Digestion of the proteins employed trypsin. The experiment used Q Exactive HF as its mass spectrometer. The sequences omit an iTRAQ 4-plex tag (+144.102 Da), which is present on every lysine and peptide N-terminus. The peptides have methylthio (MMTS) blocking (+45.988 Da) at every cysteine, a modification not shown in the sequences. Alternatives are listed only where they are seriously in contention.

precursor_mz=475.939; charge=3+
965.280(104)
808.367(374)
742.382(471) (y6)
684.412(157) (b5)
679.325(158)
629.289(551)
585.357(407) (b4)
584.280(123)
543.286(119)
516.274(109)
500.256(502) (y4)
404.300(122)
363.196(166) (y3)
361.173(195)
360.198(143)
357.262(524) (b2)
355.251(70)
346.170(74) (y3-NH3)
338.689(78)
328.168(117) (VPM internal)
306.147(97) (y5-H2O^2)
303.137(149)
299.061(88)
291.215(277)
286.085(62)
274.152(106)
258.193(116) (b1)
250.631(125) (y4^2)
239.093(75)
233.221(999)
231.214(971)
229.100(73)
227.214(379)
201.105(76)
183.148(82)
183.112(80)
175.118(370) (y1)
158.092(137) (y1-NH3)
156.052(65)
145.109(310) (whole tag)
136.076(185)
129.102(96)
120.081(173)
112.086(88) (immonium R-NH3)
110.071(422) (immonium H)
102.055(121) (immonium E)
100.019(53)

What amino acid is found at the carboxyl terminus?
Arginine, i.e. R.

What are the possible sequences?
LVPMVIEHTSR
P(correct): 99%

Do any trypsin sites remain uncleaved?
It has none.

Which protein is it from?
ATP-dependent Clp protease proteolytic subunit (TRITD_2Bv1G185630, A0A9R1RQH7, Triticum turgidum), residues 75 to 85 (not unique: other genes encoding it, 1).

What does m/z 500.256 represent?
The ion y4 accounts for m/z 500.256: the last 4 residues (HTSR), charge 1+.